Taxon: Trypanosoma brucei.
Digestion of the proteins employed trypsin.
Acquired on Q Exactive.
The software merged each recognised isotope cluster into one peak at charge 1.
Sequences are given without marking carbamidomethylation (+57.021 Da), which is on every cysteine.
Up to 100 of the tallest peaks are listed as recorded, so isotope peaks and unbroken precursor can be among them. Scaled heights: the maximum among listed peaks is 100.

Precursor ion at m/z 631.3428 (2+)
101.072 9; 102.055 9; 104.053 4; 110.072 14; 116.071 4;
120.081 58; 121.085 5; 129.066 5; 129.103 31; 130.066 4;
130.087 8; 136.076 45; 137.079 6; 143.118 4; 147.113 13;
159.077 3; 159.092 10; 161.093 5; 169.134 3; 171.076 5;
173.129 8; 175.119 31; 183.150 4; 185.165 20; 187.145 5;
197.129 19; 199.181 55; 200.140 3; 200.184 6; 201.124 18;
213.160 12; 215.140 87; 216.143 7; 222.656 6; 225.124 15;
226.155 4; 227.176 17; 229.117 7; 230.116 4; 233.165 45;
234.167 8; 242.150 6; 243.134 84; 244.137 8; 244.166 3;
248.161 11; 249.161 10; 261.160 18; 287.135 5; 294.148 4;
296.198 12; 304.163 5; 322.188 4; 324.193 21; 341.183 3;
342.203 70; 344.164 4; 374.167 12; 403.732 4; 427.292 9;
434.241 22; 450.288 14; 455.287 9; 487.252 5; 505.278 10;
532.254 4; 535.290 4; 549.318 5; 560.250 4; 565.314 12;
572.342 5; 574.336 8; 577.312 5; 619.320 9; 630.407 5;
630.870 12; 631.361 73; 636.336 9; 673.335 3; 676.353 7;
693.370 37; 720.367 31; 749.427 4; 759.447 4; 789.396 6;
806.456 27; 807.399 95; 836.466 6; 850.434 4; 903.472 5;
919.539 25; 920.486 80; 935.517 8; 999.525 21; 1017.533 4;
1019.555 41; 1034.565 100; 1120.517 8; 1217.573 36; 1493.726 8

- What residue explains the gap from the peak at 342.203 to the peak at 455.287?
  The gap amounts to 113.084; the matching residue is leucine or isoleucine (L/I) at residue mass 113.084.

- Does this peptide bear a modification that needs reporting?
  Modifications to report: none.

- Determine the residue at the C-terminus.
  K = lysine.

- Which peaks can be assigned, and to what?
  a1 102.06; y1-H2O 129.10; y1-NH3 130.09; y1 147.11; immonium W 159.09; internal LS-CO 173.13; internal LV-CO 185.17; internal LS 201.12; internal LV 213.16; a2 215.14; a2 isotope 216.14; b2-H2O 225.12; b2 243.13; b2 isotope 244.14; y2 248.16; internal TNA 287.14; b3-H2O 324.19; b3 342.20; internal STNA 374.17; a4 427.29; y3 434.24; b4 455.29; y4 505.28; y5 619.32; y6 720.37; y7-H2O 789.40; y7 807.40; y8 920.49; y9 1019.56

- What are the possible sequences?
  ELVLSTNAWTK, high, 99%

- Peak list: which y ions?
  y1, y2, y3, y4, y5, y6, y7, y8 and y9.

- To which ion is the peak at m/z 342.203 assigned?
  m/z 342.203 represents b3, namely the first 3 residues (ELV), charge 1+.